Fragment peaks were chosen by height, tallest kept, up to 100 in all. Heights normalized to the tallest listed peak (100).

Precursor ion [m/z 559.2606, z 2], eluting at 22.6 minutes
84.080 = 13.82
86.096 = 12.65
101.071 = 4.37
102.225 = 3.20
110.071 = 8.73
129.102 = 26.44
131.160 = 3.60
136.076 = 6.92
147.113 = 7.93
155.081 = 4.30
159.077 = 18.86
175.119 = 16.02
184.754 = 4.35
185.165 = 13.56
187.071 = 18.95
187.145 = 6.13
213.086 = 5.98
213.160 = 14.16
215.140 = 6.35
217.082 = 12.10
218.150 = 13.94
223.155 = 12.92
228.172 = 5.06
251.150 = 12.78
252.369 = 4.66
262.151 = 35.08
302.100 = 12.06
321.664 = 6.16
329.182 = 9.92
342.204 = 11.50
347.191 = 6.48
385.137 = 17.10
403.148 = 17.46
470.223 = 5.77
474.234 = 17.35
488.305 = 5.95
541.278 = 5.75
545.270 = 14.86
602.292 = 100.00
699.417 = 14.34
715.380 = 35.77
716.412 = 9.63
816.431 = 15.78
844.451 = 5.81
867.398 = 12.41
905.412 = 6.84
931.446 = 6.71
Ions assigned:
m/z 175.119: y1
m/z 262.151: y2
m/z 474.234: y4
m/z 545.270: y5
m/z 602.292: y6
m/z 715.380: y7
m/z 816.431: y8
m/z 931.446: y9
m/z 187.071: b2
m/z 302.100: b3
m/z 403.148: b4
m/z 385.137: b4-18
m/z 159.077: a2
m/z 187.145: int(TL-28)
m/z 213.086: int(PD)
m/z 215.140: int(TL)
m/z 217.082: int(DT)
m/z 86.096: imm. L/I
Possible sequences:
- DADTLGAPDSR, probability 99%
Modifications: none
Precursor error: +1.7 ppm
Explained intensity: 59%
Protein match: Zinc finger, C3HC4 type (RING finger) domain-containing protein (TGME49_223880, S8F0B3)
Protein's organism: Toxoplasma gondii
Measured neutral mass: 1116.507 Da

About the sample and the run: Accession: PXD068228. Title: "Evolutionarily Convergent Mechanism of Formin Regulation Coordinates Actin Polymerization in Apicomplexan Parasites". Species: Toxoplasma gondii ME49. Sample conditions: strain: ME49; extract: in-gel tryptic digest. Protein digestion was performed with trypsin. Instrument of acquisition: Orbitrap Eclipse.